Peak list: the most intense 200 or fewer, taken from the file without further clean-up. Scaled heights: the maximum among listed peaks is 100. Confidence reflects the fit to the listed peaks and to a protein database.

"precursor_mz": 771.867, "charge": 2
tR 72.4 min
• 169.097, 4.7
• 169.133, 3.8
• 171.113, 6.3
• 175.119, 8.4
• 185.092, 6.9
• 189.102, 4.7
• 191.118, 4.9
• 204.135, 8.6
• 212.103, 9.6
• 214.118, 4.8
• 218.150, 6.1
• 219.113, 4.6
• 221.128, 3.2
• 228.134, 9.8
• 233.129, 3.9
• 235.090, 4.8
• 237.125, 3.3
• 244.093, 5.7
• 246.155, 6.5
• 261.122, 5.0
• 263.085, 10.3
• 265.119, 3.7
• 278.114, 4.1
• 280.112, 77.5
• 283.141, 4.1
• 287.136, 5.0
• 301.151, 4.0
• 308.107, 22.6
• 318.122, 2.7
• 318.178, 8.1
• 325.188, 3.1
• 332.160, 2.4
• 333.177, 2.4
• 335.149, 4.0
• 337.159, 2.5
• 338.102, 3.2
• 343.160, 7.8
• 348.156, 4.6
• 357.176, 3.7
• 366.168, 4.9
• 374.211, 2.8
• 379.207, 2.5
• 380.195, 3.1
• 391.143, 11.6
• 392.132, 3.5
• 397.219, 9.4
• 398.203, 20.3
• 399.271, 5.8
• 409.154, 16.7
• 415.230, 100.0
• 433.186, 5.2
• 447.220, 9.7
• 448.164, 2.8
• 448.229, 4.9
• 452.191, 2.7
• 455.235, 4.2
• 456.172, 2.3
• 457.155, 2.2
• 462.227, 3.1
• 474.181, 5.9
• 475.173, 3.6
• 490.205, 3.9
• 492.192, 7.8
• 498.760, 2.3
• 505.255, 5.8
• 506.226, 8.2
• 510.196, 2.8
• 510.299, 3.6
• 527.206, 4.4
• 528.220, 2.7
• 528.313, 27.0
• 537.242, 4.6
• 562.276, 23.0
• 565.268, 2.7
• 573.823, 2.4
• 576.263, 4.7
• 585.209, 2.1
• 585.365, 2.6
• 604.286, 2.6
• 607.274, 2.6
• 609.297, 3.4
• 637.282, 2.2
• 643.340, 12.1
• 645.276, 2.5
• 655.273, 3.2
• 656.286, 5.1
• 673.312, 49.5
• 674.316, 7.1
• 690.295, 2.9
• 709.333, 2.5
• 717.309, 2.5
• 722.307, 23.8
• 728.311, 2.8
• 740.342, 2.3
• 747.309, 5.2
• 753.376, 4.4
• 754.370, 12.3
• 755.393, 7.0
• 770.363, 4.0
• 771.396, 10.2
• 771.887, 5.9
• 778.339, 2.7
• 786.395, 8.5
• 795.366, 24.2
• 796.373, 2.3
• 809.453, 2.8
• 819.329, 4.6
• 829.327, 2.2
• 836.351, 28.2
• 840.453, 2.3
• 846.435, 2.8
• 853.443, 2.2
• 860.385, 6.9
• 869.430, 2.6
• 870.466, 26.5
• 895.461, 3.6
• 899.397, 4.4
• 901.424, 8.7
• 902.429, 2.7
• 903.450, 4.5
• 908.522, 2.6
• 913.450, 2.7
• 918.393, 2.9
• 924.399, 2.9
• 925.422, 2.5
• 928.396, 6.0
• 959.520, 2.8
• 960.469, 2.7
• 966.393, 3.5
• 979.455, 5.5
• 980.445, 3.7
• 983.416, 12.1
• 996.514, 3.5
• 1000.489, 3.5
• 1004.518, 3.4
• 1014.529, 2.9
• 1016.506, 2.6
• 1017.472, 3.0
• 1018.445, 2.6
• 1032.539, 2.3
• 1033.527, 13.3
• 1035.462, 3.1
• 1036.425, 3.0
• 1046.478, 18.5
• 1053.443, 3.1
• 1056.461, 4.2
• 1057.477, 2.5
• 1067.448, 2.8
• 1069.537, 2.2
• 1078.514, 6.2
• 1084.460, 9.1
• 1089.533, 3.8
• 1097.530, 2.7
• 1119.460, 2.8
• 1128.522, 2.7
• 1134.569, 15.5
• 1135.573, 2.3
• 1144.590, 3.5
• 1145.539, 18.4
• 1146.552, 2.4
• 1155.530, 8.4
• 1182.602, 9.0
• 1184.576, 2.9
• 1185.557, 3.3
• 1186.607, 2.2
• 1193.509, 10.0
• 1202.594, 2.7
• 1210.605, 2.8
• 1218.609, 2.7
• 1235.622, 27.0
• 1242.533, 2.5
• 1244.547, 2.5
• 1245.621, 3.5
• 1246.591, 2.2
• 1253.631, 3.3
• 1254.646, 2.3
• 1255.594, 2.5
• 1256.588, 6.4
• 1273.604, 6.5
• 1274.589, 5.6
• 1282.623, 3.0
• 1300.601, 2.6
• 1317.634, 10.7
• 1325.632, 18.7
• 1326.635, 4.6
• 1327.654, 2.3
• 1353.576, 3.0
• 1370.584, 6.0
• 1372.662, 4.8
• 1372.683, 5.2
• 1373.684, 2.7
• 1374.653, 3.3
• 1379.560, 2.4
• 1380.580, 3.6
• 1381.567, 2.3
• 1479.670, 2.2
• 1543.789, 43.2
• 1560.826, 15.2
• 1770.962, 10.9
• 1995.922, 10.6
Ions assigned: 204.135 (y2), 318.178 (y3), 415.230 (y4), 528.313 (y5), 643.340 (y6), 870.466 (y8), 1033.527 (y9), 1134.569 (y10), 1235.622 (y11), 308.107 (b2), 409.154 (b3), 510.196 (b4), 301.151 (y3-NH3), 397.219 (y4-H2O), 398.203 (y4-NH3), 754.370 (y7-NH3), 853.443 (y8-NH3), 1016.506 (y9-NH3), 1218.609 (y11-NH3), 391.143 (b3-H2O), 492.192 (b4-H2O), 280.112 (a2), 325.188 (int(LPN)), 343.160 (int(VQD)), 348.156 (int(TTY-H2O)), 357.176 (int(QDL)), 366.168 (int(TTY)), 506.226 (int(YVQD)), 1135.573 (y10 iso1)
Assignment: C[Carbamidomethyl]FTTYVQDLPNGK
ID confidence: 99%
Modified residues: carbamidomethylation on C1; Molecular formula: C68H103N17O22S; Monoisotopic mass: 1541.7184 Da; Explained intensity: 33%; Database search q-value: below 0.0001; Order not shown by the fragments: C1-F2, V6-Q7, G12-K13

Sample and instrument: The sample: organism: Cuerna striata; material: spermatostyles (pooled from several males); extract: SDS-PAGE gel slice, in-gel tryptic digest; fraction: gel slice 3. Protein digestion was performed with trypsin. Instrument of acquisition: Orbitrap Fusion Lumos.